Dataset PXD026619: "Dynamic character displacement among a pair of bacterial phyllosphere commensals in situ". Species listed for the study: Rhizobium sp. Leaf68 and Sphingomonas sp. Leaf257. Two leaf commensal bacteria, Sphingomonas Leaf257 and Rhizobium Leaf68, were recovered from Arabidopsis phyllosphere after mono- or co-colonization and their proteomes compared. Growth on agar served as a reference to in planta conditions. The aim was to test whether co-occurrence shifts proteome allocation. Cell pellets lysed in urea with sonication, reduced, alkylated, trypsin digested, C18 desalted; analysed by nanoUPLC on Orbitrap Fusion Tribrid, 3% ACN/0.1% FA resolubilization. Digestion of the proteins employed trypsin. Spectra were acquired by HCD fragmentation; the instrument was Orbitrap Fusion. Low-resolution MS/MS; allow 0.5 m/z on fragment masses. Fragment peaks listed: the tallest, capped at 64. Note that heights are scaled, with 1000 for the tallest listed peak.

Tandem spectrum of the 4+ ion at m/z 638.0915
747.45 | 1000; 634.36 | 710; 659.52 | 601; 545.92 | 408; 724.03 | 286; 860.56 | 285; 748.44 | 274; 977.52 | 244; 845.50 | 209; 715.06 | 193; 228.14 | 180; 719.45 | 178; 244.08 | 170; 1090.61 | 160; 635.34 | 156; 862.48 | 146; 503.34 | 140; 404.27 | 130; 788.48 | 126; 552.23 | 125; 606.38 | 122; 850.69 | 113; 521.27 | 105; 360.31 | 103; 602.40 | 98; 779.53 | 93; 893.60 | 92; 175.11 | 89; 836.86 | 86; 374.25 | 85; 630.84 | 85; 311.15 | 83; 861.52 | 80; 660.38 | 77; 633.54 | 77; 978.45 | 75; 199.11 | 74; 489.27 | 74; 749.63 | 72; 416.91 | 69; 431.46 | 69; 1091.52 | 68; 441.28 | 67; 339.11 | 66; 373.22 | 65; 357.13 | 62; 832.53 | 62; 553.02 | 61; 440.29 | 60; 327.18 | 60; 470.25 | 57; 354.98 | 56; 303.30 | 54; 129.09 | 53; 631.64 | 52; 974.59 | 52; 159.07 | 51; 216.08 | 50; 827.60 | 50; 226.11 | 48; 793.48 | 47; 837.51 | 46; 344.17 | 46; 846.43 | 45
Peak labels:
175.11: y1 +R
303.30: y2 +K
404.27: y3 +T
503.34: y4 +V
862.48: y7 +DLM
977.52: y8 +D
489.27: y8^2
1090.61: y9 +L
545.92: y9^2
602.40: y10^2 +I
630.84: y11^2 +G
659.52: y12^2 +G
724.03: y13^2 +E
788.48: y14^2 +E
521.27: b4
860.56: b7 +LLL
974.59: b8 +N
552.23: b9^2 +E
715.06: y13-18^2
779.53: y14-18^2
606.38: a5
719.45: a6
832.53: a7
374.25: b6^2 or y6^2
634.36: y5 or b5
747.45: y6 or b6
845.50: y15^2 or y7-17
861.52: b7 iso1
978.45: y8 iso1
1091.52: y9 iso1
Putative IDs: {"NRYSLLLNEEGGILDDLMVTKR": "99%"}
Theoretical neutral mass: 2548.3319 Da | Precursor error: +1.9 ppm | Cleavages seen: 14 of 21 | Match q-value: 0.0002 | Order not fixed by the main ion series: N1-S4, D16-M18